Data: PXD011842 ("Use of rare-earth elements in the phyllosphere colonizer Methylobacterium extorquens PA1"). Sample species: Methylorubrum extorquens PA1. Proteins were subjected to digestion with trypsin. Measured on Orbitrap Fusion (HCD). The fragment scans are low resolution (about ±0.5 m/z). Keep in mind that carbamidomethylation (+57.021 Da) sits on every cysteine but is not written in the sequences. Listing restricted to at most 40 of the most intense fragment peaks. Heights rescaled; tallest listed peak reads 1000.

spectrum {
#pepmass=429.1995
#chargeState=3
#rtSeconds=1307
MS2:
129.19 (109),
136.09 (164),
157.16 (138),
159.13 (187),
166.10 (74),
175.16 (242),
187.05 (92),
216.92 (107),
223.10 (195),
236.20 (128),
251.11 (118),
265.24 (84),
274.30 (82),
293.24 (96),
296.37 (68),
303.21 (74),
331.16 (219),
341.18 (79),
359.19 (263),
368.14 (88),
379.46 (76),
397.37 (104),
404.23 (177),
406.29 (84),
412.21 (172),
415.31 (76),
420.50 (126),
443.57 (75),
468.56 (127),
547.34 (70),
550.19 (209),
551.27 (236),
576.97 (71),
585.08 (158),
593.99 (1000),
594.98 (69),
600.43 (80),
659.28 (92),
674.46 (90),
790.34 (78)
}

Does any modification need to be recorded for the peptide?
Negative.

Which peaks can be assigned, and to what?
175.16 is y(1) +R, 331.16 is y(2) +R, 166.10 is y(2)^2+, 547.34 is y(4) +TD, 274.30 is y(4)^2+, 404.23 is y(6)^2+ +ME, 468.56 is y(7)^2+ +E, 550.19 is y(8)^2+ +Y, 593.99 is y(9)^2+ +S, 187.05 is b(2) +VS, 420.50 is b(7)^2+, 790.34 is y(6)-17, 159.13 is a(2), 136.09 is immonium Y

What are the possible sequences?
* VSYEMETDRR | very high

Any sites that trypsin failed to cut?
1 found, after R9.

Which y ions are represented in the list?
y1, y2, y4, y6, y7, y8 and y9.

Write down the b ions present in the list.
b2 and b7.

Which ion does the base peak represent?
m/z: 593.99 | Ion: y(9)^2+ | Description: the last 9 residues (SYEMETDRR), charge 2+